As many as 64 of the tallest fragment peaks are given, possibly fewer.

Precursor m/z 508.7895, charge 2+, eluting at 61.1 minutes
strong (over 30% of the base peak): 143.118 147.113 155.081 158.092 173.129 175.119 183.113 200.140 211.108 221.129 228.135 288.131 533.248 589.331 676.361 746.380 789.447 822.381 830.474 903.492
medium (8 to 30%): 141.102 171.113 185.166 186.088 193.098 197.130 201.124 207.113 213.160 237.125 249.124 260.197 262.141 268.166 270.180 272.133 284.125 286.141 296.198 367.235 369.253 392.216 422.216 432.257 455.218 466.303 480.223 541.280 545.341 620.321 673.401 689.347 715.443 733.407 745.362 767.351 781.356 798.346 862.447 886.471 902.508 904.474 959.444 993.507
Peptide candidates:
#1 LNLSSNQLK	99%
Mods: none; Elemental formula: C43H77N13O15; Calculated mass: 1015.5662 Da; Matched intensity: 25%; Bond coverage: 6 of 8; Order not shown by the fragments: S5-Q7
Labelled peaks:
- 147.113: y1
- 200.140: a2
- 211.108: b2-NH3
- 228.135: b2
- 260.197: y2
- 589.331: y5
- 676.361: y6
- 789.447: y7
- 886.471: y8-NH3
- 903.492: y8

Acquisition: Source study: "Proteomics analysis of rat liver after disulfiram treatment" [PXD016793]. The sample is from Rattus norvegicus. Proteins were subjected to digestion with trypsin. Acquired on Q Exactive with HCD.